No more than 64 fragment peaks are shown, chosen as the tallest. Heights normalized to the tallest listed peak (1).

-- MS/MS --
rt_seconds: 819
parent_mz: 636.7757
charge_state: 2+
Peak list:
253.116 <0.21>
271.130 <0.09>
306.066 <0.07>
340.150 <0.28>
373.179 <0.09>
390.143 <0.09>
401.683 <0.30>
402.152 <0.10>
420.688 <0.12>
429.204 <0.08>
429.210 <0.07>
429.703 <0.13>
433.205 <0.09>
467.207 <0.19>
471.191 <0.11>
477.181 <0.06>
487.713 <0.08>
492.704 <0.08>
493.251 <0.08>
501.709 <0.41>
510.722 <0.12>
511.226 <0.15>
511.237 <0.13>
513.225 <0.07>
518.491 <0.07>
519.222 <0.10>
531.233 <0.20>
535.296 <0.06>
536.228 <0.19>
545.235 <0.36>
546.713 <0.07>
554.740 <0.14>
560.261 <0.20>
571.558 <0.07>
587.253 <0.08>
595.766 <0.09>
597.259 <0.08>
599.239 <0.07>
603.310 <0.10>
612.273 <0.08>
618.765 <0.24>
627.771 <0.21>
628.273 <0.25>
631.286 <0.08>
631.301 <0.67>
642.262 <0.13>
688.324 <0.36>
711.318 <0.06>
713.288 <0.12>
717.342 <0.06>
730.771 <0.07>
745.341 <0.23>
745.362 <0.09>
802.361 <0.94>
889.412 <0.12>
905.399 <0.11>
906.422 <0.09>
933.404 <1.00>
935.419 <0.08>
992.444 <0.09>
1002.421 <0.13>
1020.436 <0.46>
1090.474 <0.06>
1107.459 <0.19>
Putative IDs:
* MRGSQAGGGMSSF	confident, 99%
PTMs: none
Chemical formula: C50H81N17O18S2
Calculated monoisotopic mass: 1271.5387 Da
Precursor mass error: -1.4 ppm
Intensity explained: 66%
Cleavages seen: 8 of 12
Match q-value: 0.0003
Annotation: 253.116: y2 | 340.150: y3 | 373.179: b8(2+) | 401.683: b9(2+) | 467.207: b10(2+) | 471.191: y4 | 501.709: b11-H2O(2+) | 510.722: b11(2+) | 511.226: b11(2+) 13C | 545.235: b12-H2O(2+) | 560.261: b5 | 627.771: precursor-H2O(2+) | 628.273: precursor-NH3(2+) | 631.301: b6 | 642.262: y7 | 688.324: b7 | 713.288: y8 | 717.342: a8 | 745.341: b8 | 802.361: b9 | 933.404: b10 | 992.444: a11 | 1002.421: b11-H2O | 1020.436: b11 | 1107.459: b12

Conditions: The material is from Mus musculus. Conditions of this sample: material: muscle; extract: endogenous peptide extract. The peptides were measured without protease digestion. The experiment used timsTOF HT as its mass spectrometer.